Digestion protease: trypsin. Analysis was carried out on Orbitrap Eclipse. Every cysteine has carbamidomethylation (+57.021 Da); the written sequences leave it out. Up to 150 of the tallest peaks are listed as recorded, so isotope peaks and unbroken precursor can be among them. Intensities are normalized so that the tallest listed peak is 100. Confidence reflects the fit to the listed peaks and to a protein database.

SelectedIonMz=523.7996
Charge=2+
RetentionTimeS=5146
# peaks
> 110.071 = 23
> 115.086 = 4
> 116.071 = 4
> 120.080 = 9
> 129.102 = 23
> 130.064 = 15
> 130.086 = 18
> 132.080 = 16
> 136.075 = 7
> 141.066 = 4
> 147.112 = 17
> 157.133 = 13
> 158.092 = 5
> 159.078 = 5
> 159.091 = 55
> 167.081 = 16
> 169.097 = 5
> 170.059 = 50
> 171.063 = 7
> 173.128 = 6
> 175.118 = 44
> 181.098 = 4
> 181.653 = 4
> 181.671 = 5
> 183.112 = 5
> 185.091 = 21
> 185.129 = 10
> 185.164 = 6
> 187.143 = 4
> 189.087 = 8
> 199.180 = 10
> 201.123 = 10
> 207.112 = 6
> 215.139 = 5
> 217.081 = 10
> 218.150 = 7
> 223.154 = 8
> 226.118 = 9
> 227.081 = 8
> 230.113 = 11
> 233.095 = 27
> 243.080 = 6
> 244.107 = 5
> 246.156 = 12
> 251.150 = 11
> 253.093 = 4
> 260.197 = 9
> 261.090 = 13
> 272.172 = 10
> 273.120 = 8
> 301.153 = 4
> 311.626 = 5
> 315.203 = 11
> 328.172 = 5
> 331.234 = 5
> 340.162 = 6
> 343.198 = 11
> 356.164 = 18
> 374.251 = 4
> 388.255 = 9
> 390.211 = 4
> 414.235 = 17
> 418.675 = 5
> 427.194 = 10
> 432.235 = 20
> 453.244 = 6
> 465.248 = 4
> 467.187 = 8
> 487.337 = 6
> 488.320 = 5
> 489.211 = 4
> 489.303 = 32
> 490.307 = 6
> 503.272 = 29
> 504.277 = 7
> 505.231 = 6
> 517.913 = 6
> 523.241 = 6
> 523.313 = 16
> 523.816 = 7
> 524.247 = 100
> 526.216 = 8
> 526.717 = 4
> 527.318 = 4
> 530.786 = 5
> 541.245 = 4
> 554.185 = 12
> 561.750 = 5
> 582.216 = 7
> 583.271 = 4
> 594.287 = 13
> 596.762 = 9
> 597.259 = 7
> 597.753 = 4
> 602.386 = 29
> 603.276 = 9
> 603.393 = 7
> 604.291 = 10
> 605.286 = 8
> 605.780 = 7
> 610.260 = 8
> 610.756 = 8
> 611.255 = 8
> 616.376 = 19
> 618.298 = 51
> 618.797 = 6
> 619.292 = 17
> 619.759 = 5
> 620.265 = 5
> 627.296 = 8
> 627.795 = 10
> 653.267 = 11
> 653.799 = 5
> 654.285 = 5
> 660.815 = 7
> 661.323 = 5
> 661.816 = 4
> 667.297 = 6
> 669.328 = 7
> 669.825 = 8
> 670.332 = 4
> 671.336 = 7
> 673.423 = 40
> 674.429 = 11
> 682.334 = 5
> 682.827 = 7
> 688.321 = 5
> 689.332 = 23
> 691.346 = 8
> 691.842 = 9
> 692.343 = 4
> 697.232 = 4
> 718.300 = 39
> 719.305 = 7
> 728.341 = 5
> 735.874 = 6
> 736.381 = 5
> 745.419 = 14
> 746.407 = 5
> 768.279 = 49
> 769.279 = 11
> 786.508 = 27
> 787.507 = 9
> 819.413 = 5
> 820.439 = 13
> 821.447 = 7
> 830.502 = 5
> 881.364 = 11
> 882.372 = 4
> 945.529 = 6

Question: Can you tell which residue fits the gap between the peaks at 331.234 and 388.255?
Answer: The match is glycine (G): gap 57.021, residue mass 57.021.

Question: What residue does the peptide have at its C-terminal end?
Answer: Lysine, written K.

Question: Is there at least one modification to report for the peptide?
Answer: No modifications to list.

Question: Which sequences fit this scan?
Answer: EMLAITGAIK, probability 0.99

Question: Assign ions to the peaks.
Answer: y7 673.423 | y5 489.303 | y6 602.386 | a2 233.095 | y8 786.508 | y1-H2O 129.102 | b3-H2O 356.164 | y1-NH3 130.086 | y1 147.112 | b2 261.090 | y7 isotope 674.429 | y4 388.255 | y8 isotope 787.507 | y2 260.197 | y6 isotope 603.393 | b2-H2O 243.080 | y5 isotope 490.307 | y3 331.234
Looks chimeric with: ADDHDVDLADAWAR [z=3] - y1 175.118 | y2 246.156 | y3 432.235 | y4 503.272 | b5 554.185 | y5 618.298 | y6 689.332 | b7 768.279 | b8 881.364